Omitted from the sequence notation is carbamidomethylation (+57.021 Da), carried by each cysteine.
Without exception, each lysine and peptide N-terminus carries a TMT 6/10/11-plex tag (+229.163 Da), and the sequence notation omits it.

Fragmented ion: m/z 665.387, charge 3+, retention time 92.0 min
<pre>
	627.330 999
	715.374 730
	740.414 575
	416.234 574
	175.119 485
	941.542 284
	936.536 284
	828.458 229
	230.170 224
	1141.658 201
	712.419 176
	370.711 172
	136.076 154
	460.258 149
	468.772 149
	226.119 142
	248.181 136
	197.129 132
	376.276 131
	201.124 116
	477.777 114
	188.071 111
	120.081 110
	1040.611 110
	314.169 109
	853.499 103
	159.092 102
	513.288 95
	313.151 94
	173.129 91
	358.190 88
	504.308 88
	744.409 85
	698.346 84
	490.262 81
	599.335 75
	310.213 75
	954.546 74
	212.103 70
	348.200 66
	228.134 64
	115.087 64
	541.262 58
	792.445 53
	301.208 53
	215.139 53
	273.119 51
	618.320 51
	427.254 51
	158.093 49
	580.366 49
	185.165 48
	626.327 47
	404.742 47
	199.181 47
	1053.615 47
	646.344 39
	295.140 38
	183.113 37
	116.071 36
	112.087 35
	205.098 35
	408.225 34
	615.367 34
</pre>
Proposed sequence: ADPNLLTVILPQSLDR (very high)
Modifications: only the fixed ones
Molecular formula: C86[13C]4H153N22[15N]O27
Bond coverage: 13 of 15
Source protein: DNA recombination-mediator protein A (Synpcc7942_0864, Q31PX5)
Residues the ladder does not order: S13-D15
Ions assigned:
<pre>
	627.330 999 <b4>
	715.374 730 <y6>
	740.414 575 <b5>
	416.234 574 <b2>
	175.119 485 <y1>
	941.542 284 <y8>
	936.536 284 <b7-H2O>
	828.458 229 <y7>
	230.170 224 <tag ion>
	1141.658 201 <y10>
	712.419 176 <a5>
	370.711 172 <unknown>
	136.076 154 <unknown>
	460.258 149 <unknown>
	468.772 149 <unknown>
	226.119 142 <int. PQ>
	248.181 136 <unknown>
	197.129 132 <int. LT-H2O>
	376.276 131 <unknown>
	201.124 116 <int. TV>
	477.777 114 <unknown>
	188.071 111 <unknown>
	120.081 110 <unknown>
	1040.611 110 <y9>
	314.169 109 <unknown>
	853.499 103 <b6>
	159.092 102 <unknown>
	513.288 95 <b3>
	313.151 94 <int. PQS>
	173.129 91 <int. TV-CO>
	358.190 88 <y6++>
	504.308 88 <unknown>
	744.409 85 <unknown>
	698.346 84 <y6-NH3>
	490.262 81 <y4>
	599.335 75 <a4>
	310.213 75 <unknown>
	954.546 74 <b7>
	212.103 70 <int. PN>
	348.200 66 <unknown>
	228.134 64 <int. NL>
	115.087 64 <unknown>
	541.262 58 <int. PQSLD>
	792.445 53 <unknown>
	301.208 53 <b1>
	215.139 53 <int. LT>
	273.119 51 <y2-NH3>
	618.320 51 <y5>
	427.254 51 <unknown>
	158.093 49 <y1-NH3>
	580.366 49 <unknown>
	185.165 48 <unknown>
	626.327 47 <unknown>
	404.742 47 <unknown>
	199.181 47 <unknown>
	1053.615 47 <b8>
	646.344 39 <unknown>
	295.140 38 <int. PQS-H2O>
	183.113 37 <int. TV-H2O>
	116.071 36 <unknown>
	112.087 35 <imm. R-NH3>
	205.098 35 <unknown>
	408.225 34 <unknown>
	615.367 34 <unknown>
</pre>

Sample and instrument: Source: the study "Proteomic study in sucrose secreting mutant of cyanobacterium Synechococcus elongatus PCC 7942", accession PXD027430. Species: Synechococcus elongatus PCC 7942 = FACHB-805. Protein cleavage by trypsin. The data come from Q Exactive HF.